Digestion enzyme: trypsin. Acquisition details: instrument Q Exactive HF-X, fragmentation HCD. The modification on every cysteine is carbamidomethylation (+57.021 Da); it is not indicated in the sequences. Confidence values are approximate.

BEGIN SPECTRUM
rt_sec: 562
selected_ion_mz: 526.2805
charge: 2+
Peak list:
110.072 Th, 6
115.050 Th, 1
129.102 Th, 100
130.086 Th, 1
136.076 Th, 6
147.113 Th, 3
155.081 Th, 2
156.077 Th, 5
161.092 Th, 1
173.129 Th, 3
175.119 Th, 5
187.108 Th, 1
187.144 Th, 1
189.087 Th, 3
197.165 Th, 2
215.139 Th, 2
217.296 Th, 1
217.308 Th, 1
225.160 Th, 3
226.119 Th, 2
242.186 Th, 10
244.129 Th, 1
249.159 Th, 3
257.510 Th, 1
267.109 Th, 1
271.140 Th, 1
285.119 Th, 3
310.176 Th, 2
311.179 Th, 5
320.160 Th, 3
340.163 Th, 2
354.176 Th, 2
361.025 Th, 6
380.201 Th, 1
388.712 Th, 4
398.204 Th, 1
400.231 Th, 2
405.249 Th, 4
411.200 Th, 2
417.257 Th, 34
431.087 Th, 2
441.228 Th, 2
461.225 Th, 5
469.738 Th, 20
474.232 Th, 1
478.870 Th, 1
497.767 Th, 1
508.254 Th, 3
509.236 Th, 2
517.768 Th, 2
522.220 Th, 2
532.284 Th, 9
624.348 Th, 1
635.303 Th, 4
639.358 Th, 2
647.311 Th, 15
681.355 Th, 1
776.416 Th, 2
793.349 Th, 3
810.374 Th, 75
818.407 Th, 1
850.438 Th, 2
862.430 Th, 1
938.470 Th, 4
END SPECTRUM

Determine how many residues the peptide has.
7 amino acid residues.

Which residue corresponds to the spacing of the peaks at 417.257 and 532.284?
Observed 115.027, residue mass 115.027, matched to aspartate (D).

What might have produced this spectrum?
LKYDDK[GG]R
Confidence: very strong, 99%
Other contenders: -

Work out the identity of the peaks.
810.374,y5
417.257,y2
469.738,y6²⁺
647.311,y4
242.186,b2
532.284,y3
136.076,immonium Y
175.119,y1
461.225,y6-NH3²⁺
635.303,b5
938.470,y6
405.249,b3
225.160,b2-NH3
793.349,y5-NH3
522.220,int. KYDD
517.768,precursor-NH3²⁺
400.231,y2-NH3

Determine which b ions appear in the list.
b2, b3 and b5.

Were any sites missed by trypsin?
After K2; 1 in total.

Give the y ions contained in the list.
y1, y2, y3, y4, y5 and y6.

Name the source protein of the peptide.
chitin synthase (A0A0F7SNS8), residues 1287 to 1293 (not unique: other genes encoding it, 1).